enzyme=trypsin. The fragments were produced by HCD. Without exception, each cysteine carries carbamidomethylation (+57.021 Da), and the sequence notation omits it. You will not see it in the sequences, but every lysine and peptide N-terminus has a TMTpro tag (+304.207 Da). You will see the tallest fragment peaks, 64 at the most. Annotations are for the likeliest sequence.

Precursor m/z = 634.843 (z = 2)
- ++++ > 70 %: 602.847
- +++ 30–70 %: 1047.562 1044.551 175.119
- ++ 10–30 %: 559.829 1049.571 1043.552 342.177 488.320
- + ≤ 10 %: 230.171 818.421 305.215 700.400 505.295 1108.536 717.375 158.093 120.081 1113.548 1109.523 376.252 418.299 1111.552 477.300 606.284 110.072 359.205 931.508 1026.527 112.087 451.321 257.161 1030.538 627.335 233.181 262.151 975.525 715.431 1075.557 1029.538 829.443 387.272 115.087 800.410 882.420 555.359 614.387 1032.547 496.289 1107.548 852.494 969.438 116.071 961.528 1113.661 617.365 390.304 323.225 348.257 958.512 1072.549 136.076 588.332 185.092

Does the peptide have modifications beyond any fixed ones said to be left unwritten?
Yes, the peptide is modified: oxidation on M3.

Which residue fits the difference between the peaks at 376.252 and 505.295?
A residue mass of 129.043, that of glutamate (E), matches the observed gap of 129.043.

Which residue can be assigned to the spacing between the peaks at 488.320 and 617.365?
Gap: 129.045 | Match: glutamate (E) | Residue mass: 129.043

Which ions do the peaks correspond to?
[(175.12, "y1+"), (387.27, "y3+"), (488.32, "y4+"), (617.37, "y5+"), (376.25, "b1+"), (505.30, "b2+"), (882.42, "b5+"), (158.09, "y1-NH3+"), (257.16, "y2-NH3+"), (700.40, "y6-CH4SO+"), (829.44, "y7-CH4SO+"), (588.33, "b3-CH4SO+"), (717.38, "b4-CH4SO+"), (818.42, "b5-CH4SO+"), (931.51, "b6-CH4SO+"), (348.26, "a1+"), (477.30, "a2+"), (602.85, "precursor-CH4SO++"), (112.09, "Imm-R-NH3"), (305.22, "intact tag")]

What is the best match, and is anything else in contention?
AEM(+15.99)ETLVR - 90%